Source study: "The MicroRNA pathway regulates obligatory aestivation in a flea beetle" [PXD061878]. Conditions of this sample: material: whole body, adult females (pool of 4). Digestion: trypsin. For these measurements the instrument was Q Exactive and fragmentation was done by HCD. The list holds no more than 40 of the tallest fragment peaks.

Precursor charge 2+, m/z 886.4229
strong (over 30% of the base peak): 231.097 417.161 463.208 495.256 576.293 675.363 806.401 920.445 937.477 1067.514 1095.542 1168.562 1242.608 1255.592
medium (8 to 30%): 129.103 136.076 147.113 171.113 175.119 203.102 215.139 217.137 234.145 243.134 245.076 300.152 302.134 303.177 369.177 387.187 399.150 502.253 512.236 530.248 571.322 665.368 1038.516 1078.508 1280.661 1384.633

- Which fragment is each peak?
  {"y1 +K": 147.113, "y2 +S": 234.145, "y4 +NF": 495.256, "y6 +GI": 665.368, "y9 +GNT": 937.477, "y10 +T": 1038.516, "y11 +G": 1095.542, "y12 +F": 1242.608, "b2 +TE": 231.097, "b3 +A": 302.134, "b4 +D": 417.161, "b5 +L": 530.248, "y1-H2O": 129.103, "y9-NH3": 920.445, "y11-NH3": 1078.508, "b4-H2O": 399.150, "b5-H2O": 512.236, "a2": 203.102, "a5": 502.253}

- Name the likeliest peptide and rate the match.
  TEADLFGTGNTGINFSK, probability 90%
Likely interfering peptide: LGTDESTFNMVLC[+57.0215]QR (2+), giving b2 171.113, y1 175.119, y2 303.177, b4 387.187, y3 463.208, y4 576.293, y5 675.363, y6 806.401, y8 1067.514, y9 1168.562, y10 1255.592, y11 1384.633